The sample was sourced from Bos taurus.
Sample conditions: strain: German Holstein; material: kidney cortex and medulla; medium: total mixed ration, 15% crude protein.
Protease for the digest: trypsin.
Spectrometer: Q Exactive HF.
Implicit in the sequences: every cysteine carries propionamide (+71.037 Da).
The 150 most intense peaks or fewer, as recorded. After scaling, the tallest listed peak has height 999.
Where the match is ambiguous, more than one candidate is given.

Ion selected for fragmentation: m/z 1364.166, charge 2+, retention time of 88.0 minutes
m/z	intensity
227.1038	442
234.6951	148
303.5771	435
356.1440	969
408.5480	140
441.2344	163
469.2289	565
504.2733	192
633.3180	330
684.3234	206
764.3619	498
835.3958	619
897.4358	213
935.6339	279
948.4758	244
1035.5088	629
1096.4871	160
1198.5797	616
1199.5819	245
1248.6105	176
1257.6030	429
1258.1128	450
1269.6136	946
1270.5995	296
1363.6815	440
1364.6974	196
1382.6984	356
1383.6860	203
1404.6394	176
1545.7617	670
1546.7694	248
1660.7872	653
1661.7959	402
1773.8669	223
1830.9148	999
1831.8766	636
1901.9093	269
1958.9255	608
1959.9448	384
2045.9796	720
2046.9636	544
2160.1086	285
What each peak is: 504.2733 [y4], 633.3180 [y5], 764.3619 [y6], 835.3958 [y7], 948.4758 [y8], 1035.5088 [y9], 1198.5797 [y10], 1269.6136 [y11], 1382.6984 [y12], 1545.7617 [y13], 1660.7872 [y14], 1773.8669 [y15], 1830.9148 [y16], 1901.9093 [y17], 1958.9255 [y18], 2045.9796 [y19], 1257.6030 [y23^2], 897.4358 [b9], 1248.6105 [y23-H2O^2], 227.1038 [int. PE], 356.1440 [int. PEE], 469.2289 [int. PEEL], 1199.5819 [y10 M+1], 1258.1128 [y23^2 M+1], 1546.7694 [y13 M+1], 1661.7959 [y14 M+1], 1959.9448 [y18 M+1]
Call: NVPEELSGAGLDYLAYSIAMEEISR
Estimated confidence: 0.99
Elemental formula: C119H187N29O42S | Calculated monoisotopic mass: 2726.3109 Da | Cleavages seen: 17 of 24 | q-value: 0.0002 | Protein: Short-chain specific acyl-CoA dehydrogenase, mitochondrial (ACADS, Q3ZBF6) | Species: Bos taurus | Neutral mass: 2726.317 Da | Peptide ends: one end was not made by the enzyme | Residues whose order the peaks leave open: N1-V2, P3-L6, E22-R25